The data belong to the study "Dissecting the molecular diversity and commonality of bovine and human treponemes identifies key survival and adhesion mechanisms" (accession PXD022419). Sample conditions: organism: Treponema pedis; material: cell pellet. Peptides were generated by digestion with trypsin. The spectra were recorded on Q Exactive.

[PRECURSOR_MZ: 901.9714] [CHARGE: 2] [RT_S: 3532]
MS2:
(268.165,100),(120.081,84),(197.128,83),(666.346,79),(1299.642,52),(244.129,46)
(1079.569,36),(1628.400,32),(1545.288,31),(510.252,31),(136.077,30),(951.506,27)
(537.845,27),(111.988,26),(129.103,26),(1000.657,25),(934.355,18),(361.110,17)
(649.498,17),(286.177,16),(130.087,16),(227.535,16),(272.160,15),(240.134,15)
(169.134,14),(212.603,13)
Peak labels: 120.081 F immonium | 129.103 y1-H2O+ | 130.087 y1-NH3+ | 136.077 Y immonium | 197.128 b2-H2O+ | 244.129 int. TAA | 268.165 b3-H2O+ | 272.160 int. TIG | 286.177 b3+ | 510.252 y4+ | 666.346 y6+ | 951.506 y9+ | 1079.569 y11+ | 1299.642 y13+
Peptide call: ITAAFGYGAATIGVSFEK, 0.90
Calculated monoisotopic mass: 1801.9251 Da; Precursor mass error: +1.8 ppm; Intensity explained: 72%; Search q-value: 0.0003; Neutral mass: 1801.928 Da